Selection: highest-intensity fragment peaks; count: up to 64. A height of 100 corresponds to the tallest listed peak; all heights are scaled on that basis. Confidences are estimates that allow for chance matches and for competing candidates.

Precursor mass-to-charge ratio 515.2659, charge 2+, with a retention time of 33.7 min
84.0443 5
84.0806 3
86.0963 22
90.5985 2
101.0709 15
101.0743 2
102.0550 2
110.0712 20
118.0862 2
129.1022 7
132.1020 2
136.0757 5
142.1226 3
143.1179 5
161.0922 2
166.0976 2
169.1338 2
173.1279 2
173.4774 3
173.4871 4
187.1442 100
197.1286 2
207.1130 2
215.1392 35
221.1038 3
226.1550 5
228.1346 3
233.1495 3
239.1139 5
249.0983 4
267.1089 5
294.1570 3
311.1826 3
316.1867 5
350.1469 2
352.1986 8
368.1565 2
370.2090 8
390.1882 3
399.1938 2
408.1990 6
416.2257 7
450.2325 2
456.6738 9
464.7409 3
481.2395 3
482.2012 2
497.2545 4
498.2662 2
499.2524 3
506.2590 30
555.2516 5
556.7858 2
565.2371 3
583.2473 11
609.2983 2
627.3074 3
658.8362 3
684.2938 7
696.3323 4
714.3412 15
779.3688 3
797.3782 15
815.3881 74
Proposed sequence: TLTSQEHTL
Confidence: 99%
Other possibilities: none found
Theoretical neutral mass: 1028.5138 Da
Error: +3.3 ppm
Explained intensity: 78%
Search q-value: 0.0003
Source protein: Cytochrome b5 domain-containing protein 1 (CYB5D1, Q6P9G0)
Precursor neutral mass: 1028.517 Da
Fragment annotation:
187.14,a2
815.39,y7
215.14,b2
506.26,precursor-H2O^2+
86.10,immonium L/I
110.07,immonium H
101.07,immonium Q
714.34,y6
797.38,b7
370.21,y3
352.20,y3-H2O
408.20,y7^2+
239.11,internal HT
267.11,internal EH
316.19,b3
84.04,immonium E-H2O
696.33,y6-H2O
249.10,internal EH-H2O
221.10,internal HT-H2O
627.31,y5
233.15,y2
779.37,b7-H2O
390.19,b7-H2O^2+
464.74,y8^2+
499.25,y4
481.24,y4-H2O
102.06,immonium E
132.10,y1
197.13,b2-H2O
609.30,y5-H2O
482.20,internal SQEH
350.15,internal EHT-H2O
399.19,b7^2+
368.16,internal EHT

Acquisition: Sample origin: Homo sapiens. The peptides were not produced by a protease digestion step. These are HCD spectra acquired on Orbitrap Fusion.